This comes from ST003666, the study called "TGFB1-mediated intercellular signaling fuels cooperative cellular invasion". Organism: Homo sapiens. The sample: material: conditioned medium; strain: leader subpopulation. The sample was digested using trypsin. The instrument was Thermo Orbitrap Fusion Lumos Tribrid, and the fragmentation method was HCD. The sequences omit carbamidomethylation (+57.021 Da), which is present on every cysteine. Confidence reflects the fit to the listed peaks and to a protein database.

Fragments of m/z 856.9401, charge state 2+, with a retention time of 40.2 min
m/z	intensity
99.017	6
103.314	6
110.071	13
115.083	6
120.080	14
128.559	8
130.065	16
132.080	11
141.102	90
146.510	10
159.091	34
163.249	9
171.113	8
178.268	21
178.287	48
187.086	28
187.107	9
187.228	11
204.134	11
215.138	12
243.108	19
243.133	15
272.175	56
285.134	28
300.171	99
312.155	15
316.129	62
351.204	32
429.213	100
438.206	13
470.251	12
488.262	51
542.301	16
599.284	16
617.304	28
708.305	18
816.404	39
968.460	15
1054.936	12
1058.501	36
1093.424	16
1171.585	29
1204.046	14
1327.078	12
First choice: IWELLNQAQEHFGK
Probability: 0.99
Mods: none
Elemental formula: C79H117N21O22
Error: -1.5 ppm
Intensity explained: 64%
Neutral mass: 1711.866 Da
Peptide ends: one end was not made by the enzyme
Residues the ladder does not order: I1-W2, N6-Q7, A8-Q9, G13-K14
Ion assignments: 429.213 b3 | 300.171 b2 | 316.129 int. WE | 272.175 a2 | 488.262 y4 | 816.404 y7 | 1058.501 y9 | 159.091 immonium W | 351.204 y3 | 1171.585 y10 | 617.304 y5 | 285.134 int. HF | 243.108 int. NQ | 542.301 b4 | 243.133 int. EL | 120.080 immonium F | 110.071 immonium H | 470.251 y4-H2O | 215.138 int. EL-CO | 204.134 y2 | 187.107 y2-NH3